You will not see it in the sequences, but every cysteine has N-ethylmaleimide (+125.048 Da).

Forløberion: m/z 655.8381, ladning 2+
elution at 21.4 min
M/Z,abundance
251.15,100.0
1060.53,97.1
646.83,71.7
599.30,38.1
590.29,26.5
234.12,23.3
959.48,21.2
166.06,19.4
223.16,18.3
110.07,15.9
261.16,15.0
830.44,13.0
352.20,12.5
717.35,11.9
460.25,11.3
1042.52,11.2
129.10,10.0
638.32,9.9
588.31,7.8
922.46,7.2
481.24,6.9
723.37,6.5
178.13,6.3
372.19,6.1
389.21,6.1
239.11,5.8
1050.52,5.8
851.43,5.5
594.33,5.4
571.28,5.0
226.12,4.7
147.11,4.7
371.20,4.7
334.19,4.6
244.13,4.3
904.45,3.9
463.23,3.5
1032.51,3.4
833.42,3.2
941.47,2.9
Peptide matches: {"LHTELEQAQNK": "99%"}
Matched intensity: 90%; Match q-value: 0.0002
What each peak is: {"y1": 147.11, "y2": 261.16, "y3": 389.21, "y4": 460.25, "y5": 588.31, "y6": 717.35, "y7": 830.44, "y8": 959.48, "y9": 1060.53, "y10++": 599.30, "b2": 251.15, "b3": 352.20, "b4": 481.24, "b5": 594.33, "b6": 723.37, "b7": 851.43, "b8": 922.46, "b9": 1050.52, "y1-H2O": 129.10, "y2-NH3": 244.13, "y3-H2O": 371.20, "y3-NH3": 372.19, "y5-NH3": 571.28, "y8-H2O": 941.47, "y9-H2O": 1042.52, "y10-H2O++": 590.29, "b3-H2O": 334.19, "b4-H2O": 463.23, "b7-H2O": 833.42, "b8-H2O": 904.45, "b9-H2O": 1032.51, "a2": 223.16, "parent-H2O++": 646.83, "internal HT": 239.11, "imm H": 110.07}

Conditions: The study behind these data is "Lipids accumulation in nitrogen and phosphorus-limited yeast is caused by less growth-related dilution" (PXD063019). Species in the dataset: Yarrowia lipolytica and Rhodotorula toruloides. The sample: strain: IFO0880; material: cells; method: label-free data-dependent acquisition, Orbitrap Fusion Lumos. The enzyme used for digestion was trypsin. Peptide fragmentation: HCD.